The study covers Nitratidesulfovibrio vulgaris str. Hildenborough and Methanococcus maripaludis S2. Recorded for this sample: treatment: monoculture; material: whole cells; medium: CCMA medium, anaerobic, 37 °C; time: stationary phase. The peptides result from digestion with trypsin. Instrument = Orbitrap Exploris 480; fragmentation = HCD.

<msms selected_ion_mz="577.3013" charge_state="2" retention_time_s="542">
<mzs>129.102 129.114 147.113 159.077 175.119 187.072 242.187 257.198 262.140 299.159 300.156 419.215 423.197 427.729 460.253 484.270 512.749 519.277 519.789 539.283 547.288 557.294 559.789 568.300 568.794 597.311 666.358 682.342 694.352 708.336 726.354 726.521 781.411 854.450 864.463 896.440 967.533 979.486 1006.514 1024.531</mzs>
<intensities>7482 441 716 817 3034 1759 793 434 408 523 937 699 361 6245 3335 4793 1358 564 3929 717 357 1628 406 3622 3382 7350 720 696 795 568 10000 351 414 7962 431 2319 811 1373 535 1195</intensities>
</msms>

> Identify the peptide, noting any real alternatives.
DAIKEHGLDR, probability 0.99

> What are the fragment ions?
* 129.114 = immonium R
* 159.077 = a2
* 175.119 = y1
* 187.072 = b2
* 242.187 = int IK
* 299.159 = y5^2
* 300.156 = b3
* 419.215 = y7-17^2
* 423.197 = int HGLD
* 427.729 = y7^2
* 460.253 = y4
* 484.270 = y8^2
* 519.789 = y9^2
* 539.283 = b5-18
* 557.294 = b5
* 568.300 = p-18^2
* 568.794 = p-17^2
* 597.311 = y5
* 666.358 = a6
* 694.352 = b6
* 726.354 = y6
* 854.450 = y7
* 864.463 = b8
* 967.533 = y8
* 979.486 = b9
Probable co-eluting peptide: KKDVYSGLDK (2+), giving y1 147.113, b2 257.198, y2 262.140, y5 519.277, y6 682.342, y7 781.411, y8 896.440, y9 1024.531